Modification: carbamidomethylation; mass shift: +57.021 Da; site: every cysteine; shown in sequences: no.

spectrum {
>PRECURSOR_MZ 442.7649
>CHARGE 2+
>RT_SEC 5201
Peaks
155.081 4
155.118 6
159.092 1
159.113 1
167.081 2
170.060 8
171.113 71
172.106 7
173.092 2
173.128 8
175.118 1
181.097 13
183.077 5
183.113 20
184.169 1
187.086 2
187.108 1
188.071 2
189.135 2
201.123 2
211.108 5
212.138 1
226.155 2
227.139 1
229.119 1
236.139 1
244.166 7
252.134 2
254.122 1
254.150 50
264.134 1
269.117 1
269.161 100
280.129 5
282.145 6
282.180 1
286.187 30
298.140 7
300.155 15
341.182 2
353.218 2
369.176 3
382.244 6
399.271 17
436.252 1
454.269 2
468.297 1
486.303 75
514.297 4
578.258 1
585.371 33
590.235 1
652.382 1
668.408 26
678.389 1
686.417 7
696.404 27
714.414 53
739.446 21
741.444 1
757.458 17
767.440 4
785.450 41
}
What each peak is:
  189.135 y1
  286.187 y2
  399.271 y3
  486.303 y4
  585.371 y5
  714.414 y6
  171.113 b2
  300.155 b3
  172.106 y1-NH3
  269.161 y2-NH3
  382.244 y3-NH3
  468.297 y4-H2O
  282.145 b3-H2O
  159.113 internal VS-CO
  173.128 internal SL-CO
  183.113 internal SL-H2O
  187.108 internal VS
  201.123 internal SL
  211.108 internal VE-H2O
  229.119 internal VE
Best hit: AVEVSLPR[+14.0157] (confidence 55%) or AVVESLPR[+14.0157] (confidence 20%) or anything else (confidence 25%)

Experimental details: In terms of species, the sample is from Mus musculus. enzyme=trypsin. Tandem mass spectra were obtained on Q Exactive by means of HCD fragmentation.